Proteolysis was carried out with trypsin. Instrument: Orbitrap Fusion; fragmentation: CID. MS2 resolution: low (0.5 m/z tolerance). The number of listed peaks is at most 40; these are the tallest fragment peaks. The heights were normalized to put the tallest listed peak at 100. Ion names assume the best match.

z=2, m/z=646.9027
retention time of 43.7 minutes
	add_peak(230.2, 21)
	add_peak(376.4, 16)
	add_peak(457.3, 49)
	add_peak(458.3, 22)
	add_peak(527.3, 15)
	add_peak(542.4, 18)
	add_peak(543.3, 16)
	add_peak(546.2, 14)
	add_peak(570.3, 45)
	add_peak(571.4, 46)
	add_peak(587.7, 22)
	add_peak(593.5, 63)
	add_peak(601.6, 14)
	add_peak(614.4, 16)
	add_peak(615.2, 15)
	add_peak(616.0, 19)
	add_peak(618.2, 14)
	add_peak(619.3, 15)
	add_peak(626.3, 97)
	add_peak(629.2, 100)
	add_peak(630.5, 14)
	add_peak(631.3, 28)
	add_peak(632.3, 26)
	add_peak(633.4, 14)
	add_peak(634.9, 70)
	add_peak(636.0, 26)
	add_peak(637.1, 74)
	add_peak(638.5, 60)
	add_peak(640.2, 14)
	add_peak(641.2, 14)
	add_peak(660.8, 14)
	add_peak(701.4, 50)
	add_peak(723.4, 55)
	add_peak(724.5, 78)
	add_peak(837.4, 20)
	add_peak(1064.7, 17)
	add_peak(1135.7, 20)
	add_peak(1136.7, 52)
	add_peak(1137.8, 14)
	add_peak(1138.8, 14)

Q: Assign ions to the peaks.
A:
376.4 → y1
626.3 → y3
723.4 → y4
457.3 → b2
570.3 → b3
542.4 → a3

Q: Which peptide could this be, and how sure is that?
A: (+229.16)-GK(+42.01)LPSYK(+229.16) (very likely)

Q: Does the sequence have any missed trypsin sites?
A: Count: 0.

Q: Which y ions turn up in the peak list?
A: y1, y3 and y4.

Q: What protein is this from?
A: Cleavage stimulation factor subunit 3 (CSTF3, Q12996), residues 113 to 119.

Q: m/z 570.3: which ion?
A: m/z 570.3 is assigned as b3, that is, the first 3 residues (GKL), charge 1+.